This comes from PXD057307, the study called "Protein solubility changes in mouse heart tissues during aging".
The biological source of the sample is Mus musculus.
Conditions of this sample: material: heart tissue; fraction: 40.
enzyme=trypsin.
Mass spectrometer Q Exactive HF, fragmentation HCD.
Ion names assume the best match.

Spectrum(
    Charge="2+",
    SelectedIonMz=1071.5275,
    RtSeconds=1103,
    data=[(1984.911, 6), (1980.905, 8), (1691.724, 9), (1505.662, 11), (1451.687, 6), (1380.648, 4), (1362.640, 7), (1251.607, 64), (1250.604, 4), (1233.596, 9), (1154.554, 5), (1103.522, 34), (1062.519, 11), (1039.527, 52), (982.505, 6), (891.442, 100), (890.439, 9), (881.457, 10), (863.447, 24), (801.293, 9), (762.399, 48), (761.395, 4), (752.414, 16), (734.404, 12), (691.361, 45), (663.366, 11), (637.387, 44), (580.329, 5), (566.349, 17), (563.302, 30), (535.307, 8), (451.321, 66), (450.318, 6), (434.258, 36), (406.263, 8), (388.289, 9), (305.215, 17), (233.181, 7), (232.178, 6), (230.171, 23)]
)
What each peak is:
y1 +K[TMTpro]	451.321
y2 +D	566.349
y3 +A	637.387
y4 +D	752.414
y5 +E	881.457
y6 +T	982.505
y7 +G	1039.527
y8 +D	1154.554
y9 +P	1251.607
y10 +E	1380.648
y11 +A	1451.687
b1 +[TMTpro]-E	434.258
b2 +E	563.302
b3 +Q	691.361
b4 +A	762.399
b5 +E	891.442
b7 +PD	1103.522
b11	1505.662
b13 +AD	1691.724
y4-H2O	734.404
y5-H2O	863.447
y9-H2O	1233.596
y10-H2O	1362.640
a1	406.263
a2	535.307
a3	663.366
p-H2O^2	1062.519
whole tag	305.215
Putative peptide: [TMTpro]-EEQAEPDGTEDADK[TMTpro] 99%
Molecular formula: C76[13C]14H142N18[15N]4O37 | Monoisotopic mass: 2141.0257 Da | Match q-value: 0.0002 | Precursor neutral mass: 2141.040 Da | Order not shown by the fragments: none